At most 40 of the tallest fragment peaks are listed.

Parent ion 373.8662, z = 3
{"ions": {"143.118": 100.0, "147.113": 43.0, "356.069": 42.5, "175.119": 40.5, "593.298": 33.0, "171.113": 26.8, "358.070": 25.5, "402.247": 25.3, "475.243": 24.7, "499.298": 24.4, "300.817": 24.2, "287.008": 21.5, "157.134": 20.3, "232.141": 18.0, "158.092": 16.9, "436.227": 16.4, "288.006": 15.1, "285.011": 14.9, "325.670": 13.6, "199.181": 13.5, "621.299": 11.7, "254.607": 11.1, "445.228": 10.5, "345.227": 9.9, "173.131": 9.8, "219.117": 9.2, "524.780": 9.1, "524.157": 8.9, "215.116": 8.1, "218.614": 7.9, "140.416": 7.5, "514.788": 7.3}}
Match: AVAIDLPGLGR + a calcium ion in place of two protons (+37.947 Da) (site open) - 90%
Protein: Putative protein-lysine deacylase ABHD14B (Abhd14b, Q6DGG1); Protein positions: 64-74; Protein's organism: Rattus norvegicus
Assignments: y(1) +R 175.12, y(2) +G 232.14, y(3) +L 345.23, y(4) +G 402.25, y(5) +P 499.30, y(9)++ 475.24, y(10)++ +V 524.78, b(2) +AV 171.11, b(6) 621.30, y(1)-NH3 158.09, y(2)-NH3 215.12, a(2) 143.12, a(6) 593.30

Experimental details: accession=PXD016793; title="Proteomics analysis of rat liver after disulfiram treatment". Sample source (organism): Rattus norvegicus. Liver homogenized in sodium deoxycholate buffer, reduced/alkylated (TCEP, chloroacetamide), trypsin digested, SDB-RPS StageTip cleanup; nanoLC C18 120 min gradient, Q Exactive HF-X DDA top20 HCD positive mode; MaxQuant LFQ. Recorded for this sample: strain: Sprague-Dawley; material: liver; treatment: none (standard diet alone); dose: 0 mg/kg body weight; medium: standard diet; time: 12 weeks. The digesting enzyme was trypsin. Acquired with HCD fragmentation.